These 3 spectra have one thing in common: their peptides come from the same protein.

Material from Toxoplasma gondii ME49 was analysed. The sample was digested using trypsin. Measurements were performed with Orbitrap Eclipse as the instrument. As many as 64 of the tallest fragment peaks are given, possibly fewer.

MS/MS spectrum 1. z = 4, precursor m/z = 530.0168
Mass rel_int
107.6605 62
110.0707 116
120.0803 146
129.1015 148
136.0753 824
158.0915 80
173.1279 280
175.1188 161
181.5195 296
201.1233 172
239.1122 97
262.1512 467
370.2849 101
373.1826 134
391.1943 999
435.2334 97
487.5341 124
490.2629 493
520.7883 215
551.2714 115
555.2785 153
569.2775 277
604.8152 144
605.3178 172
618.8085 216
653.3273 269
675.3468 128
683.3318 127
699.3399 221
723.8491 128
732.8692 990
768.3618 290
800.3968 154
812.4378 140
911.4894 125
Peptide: VTYSHVQHQGVLDYVESR (prob. 99%)
Assignments: y_1 (175.1188) | y_2 (262.1512) | y_3 (391.1943) | y_4 (490.2629) | y_5 (653.3273) | y_6 (768.3618) | b_2 (201.1233) | b_10^2 (569.2775) | b_11^2 (618.8085) | b_12^2 (675.3468) | b_13^2 (732.8692) | y_1-NH3 (158.0915) | y_3-H2O (373.1826) | a_2 (173.1279) | immonium H (110.0707) | immonium Y (136.0753)

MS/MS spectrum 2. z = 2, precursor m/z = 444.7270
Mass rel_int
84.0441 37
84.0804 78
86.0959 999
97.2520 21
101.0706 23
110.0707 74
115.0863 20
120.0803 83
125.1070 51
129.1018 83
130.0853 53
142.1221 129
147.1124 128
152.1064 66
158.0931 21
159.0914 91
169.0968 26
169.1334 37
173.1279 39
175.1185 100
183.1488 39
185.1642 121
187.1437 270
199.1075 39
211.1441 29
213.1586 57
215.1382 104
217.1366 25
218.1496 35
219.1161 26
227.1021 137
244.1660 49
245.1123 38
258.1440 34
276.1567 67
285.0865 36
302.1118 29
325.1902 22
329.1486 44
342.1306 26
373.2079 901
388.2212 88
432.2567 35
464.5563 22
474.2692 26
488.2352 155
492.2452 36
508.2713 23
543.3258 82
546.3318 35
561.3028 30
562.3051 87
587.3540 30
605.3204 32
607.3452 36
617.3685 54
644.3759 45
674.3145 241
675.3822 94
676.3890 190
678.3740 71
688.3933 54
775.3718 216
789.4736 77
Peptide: LTWDPEK (prob. 99%)
Assignments: y_1 (147.1124) | y_2 (276.1567) | y_3 (373.2079) | y_4 (488.2352) | y_5 (674.3145) | y_6 (775.3718) | b_2 (215.1382) | y_1-H2O (129.1018) | y_1-NH3 (130.0853) | y_2-H2O (258.1440) | y_5-NH3^2 (329.1486) | a_2 (187.1437) | internal-PE-CO (199.1075) | internal-PE (227.1021) | internal-WD (302.1118) | internal-DPE (342.1306) | immonium E-H2O (84.0441) | immonium K-NH3 (84.0804) | immonium L/I (86.0959) | immonium W (159.0914)

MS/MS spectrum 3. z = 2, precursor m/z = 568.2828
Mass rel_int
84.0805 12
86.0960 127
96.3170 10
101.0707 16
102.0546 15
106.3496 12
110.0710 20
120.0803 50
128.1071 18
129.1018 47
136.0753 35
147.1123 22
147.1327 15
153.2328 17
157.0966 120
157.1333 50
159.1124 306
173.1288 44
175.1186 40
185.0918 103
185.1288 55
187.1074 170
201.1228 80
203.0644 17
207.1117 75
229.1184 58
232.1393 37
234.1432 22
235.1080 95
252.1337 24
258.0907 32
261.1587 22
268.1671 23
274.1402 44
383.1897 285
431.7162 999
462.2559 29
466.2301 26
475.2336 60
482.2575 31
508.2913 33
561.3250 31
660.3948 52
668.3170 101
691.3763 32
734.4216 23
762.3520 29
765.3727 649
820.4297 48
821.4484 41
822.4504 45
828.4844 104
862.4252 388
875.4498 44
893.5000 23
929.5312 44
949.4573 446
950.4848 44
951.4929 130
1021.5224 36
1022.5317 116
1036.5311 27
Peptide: SVSPPC[Carbamidomethyl]YLGR (prob. 99%)
Assignments: y_1 (175.1186) | y_2 (232.1393) | y_4 (508.2913) | y_5 (668.3170) | y_6 (765.3727) | y_6^2 (383.1897) | y_7 (862.4252) | y_7^2 (431.7162) | y_8 (949.4573) | y_8^2 (475.2336) | b_2 (187.1074) | b_3 (274.1402) | y_8-H2O^2 (466.2301) | a_2 (159.1124) | internal-SP-CO (157.0966) | internal-SP (185.0918) | internal-PC[Carbamidomethyl] (258.0907) | immonium L/I (86.0960) | immonium Y (136.0753)

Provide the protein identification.
Uncharacterized protein (TGME49_316250, A0A125YR48).

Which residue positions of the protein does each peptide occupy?
VTYSHVQHQGVLDYVESR (141-158), SVSPPCYLGR (195-204), LTWDPEK (257-263).

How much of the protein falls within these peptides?
35 of 394 residues, which is 9%.